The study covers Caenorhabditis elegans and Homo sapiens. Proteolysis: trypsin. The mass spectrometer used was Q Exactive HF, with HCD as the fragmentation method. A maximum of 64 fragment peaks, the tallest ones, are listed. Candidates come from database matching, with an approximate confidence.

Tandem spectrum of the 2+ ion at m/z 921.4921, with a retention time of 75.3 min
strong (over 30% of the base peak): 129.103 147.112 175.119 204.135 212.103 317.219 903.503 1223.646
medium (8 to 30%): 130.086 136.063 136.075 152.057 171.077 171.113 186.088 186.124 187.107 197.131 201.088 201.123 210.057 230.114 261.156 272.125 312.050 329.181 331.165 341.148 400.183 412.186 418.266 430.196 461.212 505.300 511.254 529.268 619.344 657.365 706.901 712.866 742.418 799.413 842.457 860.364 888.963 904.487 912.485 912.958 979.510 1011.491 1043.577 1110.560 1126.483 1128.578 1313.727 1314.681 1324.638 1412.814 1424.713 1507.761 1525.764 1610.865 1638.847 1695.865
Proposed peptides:
1) GTAEAVGGRPDVINSTLGK, 0.99
Molecular formula: C77H132N24O28
Mass error: +2.9 ppm
Matched intensity: 69%
Cleavages seen: 14 of 18
Protein: Aminotransferase class I/classII large domain-containing protein (CELE_T25B9.1, Q22768)
Measured neutral mass: 1840.970 Da
Order not fixed by the main ion series: G1-T2, G7-R9, P10-D11
Ions assigned: {"147.112": "y1", "204.135": "y2", "317.219": "y3", "418.266": "y4", "505.300": "y5", "619.344": "y6", "1043.577": "y10", "1313.727": "y13", "657.365": "y13 2+", "706.901": "y14 2+", "742.418": "y15 2+", "842.457": "y17 2+", "230.114": "b3", "430.196": "b5", "529.268": "b6", "799.413": "b9", "1011.491": "b11", "1110.560": "b12", "1223.646": "b13", "1424.713": "b15", "712.866": "b15 2+", "1525.764": "b16", "1638.847": "b17", "1695.865": "b18", "129.103": "y1-H2O", "130.086": "y1-NH3", "186.124": "y2-H2O", "187.107": "y2-NH3", "212.103": "b3-H2O", "341.148": "b4-H2O", "412.186": "b5-H2O", "511.254": "b6-H2O", "1507.761": "b16-H2O", "1610.865": "a17", "912.485": "precursor-H2O 2+", "171.113": "internal AV", "201.088": "internal AE", "272.125": "internal AEA"}